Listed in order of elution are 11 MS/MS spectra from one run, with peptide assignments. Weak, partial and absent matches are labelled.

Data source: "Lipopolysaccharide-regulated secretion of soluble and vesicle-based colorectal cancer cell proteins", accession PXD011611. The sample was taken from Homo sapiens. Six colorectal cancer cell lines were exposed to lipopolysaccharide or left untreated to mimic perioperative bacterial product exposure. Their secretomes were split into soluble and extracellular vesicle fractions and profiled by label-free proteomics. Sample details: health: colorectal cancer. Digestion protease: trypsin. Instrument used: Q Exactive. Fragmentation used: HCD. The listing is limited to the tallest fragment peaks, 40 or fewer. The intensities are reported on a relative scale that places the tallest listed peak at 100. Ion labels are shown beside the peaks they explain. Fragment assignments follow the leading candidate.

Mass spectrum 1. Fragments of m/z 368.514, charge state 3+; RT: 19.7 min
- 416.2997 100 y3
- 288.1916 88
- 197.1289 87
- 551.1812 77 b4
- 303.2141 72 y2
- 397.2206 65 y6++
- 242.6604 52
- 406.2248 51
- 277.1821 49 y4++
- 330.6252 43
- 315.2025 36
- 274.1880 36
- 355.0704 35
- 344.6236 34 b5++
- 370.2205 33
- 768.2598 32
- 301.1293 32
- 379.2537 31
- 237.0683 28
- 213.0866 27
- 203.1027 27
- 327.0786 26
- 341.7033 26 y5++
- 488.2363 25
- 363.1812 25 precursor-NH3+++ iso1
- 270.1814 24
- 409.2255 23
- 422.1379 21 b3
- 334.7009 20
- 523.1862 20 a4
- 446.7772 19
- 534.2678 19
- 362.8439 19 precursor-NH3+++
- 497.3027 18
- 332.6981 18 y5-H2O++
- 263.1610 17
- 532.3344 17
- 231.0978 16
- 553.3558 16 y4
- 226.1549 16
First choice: M[Oxidation]YE[Dehydrated]EHLKR
Chance of being right: 0.55
Alternative assignments: M[Oxidation]YEE[Dehydrated]HLKR 0.35
These differ only in where the modification sits.

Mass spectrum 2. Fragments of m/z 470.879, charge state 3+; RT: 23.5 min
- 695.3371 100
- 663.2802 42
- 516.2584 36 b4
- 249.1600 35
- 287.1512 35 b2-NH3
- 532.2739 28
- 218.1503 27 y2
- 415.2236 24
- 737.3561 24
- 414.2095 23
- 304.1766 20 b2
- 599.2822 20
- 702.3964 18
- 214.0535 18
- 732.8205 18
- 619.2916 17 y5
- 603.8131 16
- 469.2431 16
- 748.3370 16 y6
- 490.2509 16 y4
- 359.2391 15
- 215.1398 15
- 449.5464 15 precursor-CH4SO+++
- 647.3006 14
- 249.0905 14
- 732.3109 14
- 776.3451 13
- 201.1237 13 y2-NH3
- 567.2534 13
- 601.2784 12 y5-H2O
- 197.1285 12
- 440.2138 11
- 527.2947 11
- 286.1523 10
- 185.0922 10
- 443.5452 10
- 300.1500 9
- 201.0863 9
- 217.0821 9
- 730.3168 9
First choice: FRPDM[Oxidation]EEE[Methyl]EAK
Chance of being right: 0.45
Alternative assignments: FRPDM[Oxidation]EEEE[Methyl]AK 0.40; other 0.15
These differ only in where the modification sits.

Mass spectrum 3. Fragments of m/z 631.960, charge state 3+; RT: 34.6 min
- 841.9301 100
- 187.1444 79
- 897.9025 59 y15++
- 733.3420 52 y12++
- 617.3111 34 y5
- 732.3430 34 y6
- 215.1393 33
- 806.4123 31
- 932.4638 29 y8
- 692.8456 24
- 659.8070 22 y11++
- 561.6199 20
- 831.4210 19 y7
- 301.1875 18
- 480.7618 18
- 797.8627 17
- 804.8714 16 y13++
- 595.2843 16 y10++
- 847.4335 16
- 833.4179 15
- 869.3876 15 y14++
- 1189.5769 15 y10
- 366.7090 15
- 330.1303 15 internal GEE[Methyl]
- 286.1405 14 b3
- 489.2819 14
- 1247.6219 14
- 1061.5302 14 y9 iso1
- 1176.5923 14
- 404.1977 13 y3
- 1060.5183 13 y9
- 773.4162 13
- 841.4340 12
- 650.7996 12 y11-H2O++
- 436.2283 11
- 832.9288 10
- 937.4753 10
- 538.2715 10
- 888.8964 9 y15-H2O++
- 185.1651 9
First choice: VGEE[Methyl]FEEQTVDGRPC[Carbamidomethyl]K
Chance of being right: 0.80
Alternative assignments: VGE[Methyl]EFEEQTVDGRPC[Carbamidomethyl]K 0.10
These differ only in where the modification sits.

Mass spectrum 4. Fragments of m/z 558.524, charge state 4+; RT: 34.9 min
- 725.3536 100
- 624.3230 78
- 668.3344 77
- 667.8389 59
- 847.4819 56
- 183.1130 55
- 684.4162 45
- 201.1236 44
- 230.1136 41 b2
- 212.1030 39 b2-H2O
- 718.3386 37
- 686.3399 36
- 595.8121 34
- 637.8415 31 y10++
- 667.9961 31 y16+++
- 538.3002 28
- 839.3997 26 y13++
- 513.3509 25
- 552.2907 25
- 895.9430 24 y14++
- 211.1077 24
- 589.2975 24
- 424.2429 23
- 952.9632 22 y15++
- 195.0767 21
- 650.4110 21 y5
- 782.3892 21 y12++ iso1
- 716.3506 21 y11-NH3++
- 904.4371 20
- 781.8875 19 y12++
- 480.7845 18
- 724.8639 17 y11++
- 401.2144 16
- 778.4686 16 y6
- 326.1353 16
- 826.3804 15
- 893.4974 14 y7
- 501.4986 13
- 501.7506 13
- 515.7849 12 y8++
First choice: TQPNLDNC[Propionamide]PFHDQPHLKR
Chance of being right: 0.90

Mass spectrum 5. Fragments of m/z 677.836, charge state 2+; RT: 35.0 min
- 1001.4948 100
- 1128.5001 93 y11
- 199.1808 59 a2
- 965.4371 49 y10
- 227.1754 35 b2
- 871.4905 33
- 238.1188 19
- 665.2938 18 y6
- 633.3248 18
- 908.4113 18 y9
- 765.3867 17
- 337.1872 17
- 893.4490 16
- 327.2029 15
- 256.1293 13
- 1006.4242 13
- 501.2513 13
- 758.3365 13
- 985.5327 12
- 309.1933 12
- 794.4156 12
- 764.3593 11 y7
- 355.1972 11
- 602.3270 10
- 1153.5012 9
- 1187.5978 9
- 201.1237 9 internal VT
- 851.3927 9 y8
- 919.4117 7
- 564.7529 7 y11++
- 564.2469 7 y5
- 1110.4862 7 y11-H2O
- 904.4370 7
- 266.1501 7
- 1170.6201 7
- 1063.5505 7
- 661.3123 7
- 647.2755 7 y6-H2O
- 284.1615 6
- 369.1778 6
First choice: IIYGGSVTGAT[Formyl]C[Carbamidomethyl]K
Chance of being right: 0.80
Alternative assignments: other 0.20

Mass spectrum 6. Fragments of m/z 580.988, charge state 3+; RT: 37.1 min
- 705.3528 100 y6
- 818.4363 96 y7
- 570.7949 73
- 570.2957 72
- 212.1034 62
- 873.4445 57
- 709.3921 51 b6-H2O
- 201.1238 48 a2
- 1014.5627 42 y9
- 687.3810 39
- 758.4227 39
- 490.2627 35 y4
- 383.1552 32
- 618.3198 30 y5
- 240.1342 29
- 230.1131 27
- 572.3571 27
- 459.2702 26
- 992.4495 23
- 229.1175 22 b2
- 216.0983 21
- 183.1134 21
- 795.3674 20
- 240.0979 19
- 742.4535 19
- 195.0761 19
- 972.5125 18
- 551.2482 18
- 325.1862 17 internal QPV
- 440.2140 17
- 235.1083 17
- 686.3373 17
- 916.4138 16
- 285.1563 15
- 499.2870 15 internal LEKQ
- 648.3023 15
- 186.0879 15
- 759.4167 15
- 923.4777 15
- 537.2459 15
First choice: EVLEKQPVLSQTE[Methyl]AR
Chance of being right: 0.35
Alternative assignments: other 0.65

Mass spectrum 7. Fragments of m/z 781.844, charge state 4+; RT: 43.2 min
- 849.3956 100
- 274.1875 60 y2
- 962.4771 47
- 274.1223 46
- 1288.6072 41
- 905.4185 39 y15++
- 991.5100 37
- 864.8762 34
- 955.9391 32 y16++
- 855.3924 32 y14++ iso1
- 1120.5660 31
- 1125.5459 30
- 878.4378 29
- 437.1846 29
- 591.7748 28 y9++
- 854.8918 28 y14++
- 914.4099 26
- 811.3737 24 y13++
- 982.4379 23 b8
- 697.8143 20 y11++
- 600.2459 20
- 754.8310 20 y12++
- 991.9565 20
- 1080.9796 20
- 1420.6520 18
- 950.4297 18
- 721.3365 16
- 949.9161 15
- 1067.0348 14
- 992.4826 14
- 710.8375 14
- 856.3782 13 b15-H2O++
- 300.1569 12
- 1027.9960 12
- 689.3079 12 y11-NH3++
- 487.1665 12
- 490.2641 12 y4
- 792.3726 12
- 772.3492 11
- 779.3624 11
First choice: LEEHLEC[Carbamidomethyl]AC[Carbamidomethyl]ATTSLNPDYREEDTDVR selected as M+1
Chance of being right: 0.90

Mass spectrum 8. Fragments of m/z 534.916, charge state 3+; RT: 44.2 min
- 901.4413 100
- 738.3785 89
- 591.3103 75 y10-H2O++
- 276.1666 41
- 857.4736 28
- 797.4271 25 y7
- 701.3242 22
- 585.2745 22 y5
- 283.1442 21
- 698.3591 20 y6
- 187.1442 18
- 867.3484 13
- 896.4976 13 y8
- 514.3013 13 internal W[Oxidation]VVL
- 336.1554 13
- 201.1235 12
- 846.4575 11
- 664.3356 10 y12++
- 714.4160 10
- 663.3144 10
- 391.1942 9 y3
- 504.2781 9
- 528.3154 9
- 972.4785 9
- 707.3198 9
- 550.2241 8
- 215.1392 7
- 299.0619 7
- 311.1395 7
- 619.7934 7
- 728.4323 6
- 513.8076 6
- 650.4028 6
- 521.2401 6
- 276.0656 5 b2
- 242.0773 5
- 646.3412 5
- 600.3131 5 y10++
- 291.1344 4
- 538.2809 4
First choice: DC[Carbamidomethyl]GATW[Oxidation]VVLGHSER
Chance of being right: 0.75
Alternative assignments: other 0.25

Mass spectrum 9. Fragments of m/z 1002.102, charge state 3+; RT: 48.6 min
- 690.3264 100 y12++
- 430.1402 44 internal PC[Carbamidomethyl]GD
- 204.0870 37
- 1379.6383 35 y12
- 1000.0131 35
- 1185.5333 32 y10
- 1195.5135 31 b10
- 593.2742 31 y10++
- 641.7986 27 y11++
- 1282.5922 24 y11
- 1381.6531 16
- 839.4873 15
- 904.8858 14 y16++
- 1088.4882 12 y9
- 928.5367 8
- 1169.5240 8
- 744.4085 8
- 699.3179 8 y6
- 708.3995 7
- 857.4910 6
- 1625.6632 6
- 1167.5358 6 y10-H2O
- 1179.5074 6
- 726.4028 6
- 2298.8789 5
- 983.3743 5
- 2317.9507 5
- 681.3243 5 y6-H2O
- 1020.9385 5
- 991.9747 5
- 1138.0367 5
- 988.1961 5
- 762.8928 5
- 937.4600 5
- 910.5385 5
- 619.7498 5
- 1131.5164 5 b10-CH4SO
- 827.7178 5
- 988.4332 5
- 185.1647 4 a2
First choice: LVGFQDM[Oxidation]EC[Carbamidomethyl]VPC[Carbamidomethyl]GDPPPPYEPHC[Carbamidomethyl]ASK selected as M+1
Chance of being right: 0.60
Alternative assignments: other 0.40

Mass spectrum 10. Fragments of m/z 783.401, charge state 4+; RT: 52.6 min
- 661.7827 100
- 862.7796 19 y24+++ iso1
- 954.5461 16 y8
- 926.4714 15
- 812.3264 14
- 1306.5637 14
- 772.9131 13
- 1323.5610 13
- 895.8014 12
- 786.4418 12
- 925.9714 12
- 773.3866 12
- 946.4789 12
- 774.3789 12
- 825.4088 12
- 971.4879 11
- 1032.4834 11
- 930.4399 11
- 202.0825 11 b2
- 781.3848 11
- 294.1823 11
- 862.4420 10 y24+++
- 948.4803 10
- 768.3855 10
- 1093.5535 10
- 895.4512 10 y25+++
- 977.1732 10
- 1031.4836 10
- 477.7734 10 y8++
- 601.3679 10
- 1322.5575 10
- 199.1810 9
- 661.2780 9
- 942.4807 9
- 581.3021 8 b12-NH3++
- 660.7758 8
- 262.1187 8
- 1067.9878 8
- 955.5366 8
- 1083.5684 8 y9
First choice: NSSRVLRPPGGGSNFSLGFDEPTEQPVRK selected as M+2
Chance of being right: 0.35
Alternative assignments: NSSRVLRPPGGGSN[Deamidated]FSLGFDEPTEQPVRK selected as M+1 0.20; other 0.45
The 1 Da shift has two readings: isotope or deamidation.

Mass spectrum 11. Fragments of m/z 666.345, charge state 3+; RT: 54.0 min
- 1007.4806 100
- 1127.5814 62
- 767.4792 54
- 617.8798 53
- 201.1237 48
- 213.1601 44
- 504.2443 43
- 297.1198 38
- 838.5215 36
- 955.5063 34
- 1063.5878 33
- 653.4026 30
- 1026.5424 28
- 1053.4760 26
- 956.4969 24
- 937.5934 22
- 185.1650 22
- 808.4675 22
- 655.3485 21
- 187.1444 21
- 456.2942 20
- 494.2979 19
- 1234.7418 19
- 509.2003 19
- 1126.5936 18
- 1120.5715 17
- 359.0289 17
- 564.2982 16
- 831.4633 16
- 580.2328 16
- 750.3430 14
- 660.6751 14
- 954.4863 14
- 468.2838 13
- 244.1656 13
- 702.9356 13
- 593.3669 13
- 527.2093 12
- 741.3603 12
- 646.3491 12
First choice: unidentified